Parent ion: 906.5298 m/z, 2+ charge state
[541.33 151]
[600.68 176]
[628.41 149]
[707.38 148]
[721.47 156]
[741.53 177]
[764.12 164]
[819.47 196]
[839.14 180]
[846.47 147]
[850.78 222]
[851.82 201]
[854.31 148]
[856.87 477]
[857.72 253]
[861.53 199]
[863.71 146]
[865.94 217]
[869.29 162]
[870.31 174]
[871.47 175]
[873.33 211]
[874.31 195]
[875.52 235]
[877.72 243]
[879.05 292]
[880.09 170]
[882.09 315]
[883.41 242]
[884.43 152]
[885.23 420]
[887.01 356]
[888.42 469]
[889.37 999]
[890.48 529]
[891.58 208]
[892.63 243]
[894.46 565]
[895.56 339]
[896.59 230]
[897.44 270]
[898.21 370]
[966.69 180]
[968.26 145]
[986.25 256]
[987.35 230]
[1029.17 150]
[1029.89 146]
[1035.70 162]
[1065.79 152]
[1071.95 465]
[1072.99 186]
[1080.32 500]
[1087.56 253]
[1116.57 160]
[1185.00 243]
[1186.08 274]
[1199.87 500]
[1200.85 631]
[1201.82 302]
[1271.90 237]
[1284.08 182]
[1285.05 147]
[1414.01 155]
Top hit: SQAIEVISKPTVLVAEK
Confidence in the match: 0.90
Mods: none
Formula: C81H142N20O26
Precursor mass error: +2.6 ppm
Explained intensity: 16%
Backbone bonds with an ion: 5 of 16
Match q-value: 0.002
Source protein: D-3-phosphoglycerate dehydrogenase (SELMODRAFT_102593, D8RVU4)
Protein's organism: Selaginella moellendorffii
Residues the ladder does not order: S1-I4, S8-K9, P10-K17
Identified fragments: 856.87 = y8 | 1071.95 = y10 | 857.72 = y8+i | 1185.00 = y11 | 1072.99 = y10+i | 1284.08 = y12 | 741.53 = b7 | 600.68 = a6 | 628.41 = b6 | 707.38 = y13^2 | 1285.05 = y12+i

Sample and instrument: The sample was prepared from Selaginella moellendorffii. Recorded for this sample: run type: fraction series; material: green tissue; extract: native protein extract, size exclusion chromatography; fraction: SEC fraction 20. Cleaved with trypsin. MS instrument: Orbitrap Fusion Lumos. Fragment tolerance: 0.5 m/z.